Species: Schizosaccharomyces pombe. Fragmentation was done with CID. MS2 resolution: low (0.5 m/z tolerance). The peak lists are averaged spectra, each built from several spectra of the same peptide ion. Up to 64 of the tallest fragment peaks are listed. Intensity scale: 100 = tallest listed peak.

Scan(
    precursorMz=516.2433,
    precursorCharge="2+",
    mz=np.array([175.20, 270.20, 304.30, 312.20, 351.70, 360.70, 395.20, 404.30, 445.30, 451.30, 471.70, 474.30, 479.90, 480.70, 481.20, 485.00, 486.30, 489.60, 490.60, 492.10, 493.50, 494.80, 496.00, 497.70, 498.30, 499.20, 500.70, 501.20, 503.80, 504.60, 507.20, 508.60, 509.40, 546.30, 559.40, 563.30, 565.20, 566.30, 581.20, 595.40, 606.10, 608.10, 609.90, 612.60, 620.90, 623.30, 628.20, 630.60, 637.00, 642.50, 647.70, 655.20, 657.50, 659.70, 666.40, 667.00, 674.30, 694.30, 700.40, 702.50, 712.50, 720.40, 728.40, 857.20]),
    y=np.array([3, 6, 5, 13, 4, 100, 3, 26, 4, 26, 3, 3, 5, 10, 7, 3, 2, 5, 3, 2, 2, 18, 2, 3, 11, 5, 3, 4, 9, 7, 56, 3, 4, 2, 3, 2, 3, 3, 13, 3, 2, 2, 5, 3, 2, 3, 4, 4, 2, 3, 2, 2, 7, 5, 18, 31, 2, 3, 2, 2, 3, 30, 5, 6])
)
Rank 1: Q(-17.03)LSPGDFER, probability 0.99
Elemental formula: C45H66N12O16
Protein: Nucleolar protein 56 (nop56, O94514)
Annotation: y1 +R at 175.20, y2 +E at 304.30, y3 +F at 451.30, y4 +D at 566.30, y5 +G at 623.30, y6 +P at 720.40, y6++ at 360.70, y7++ +S at 404.30, b3 +Q(-17.03)LS at 312.20, b6 +PGD at 581.20, b7 +F at 728.40, b6-H2O at 563.30, a7 at 700.40, p-H2O++ at 507.20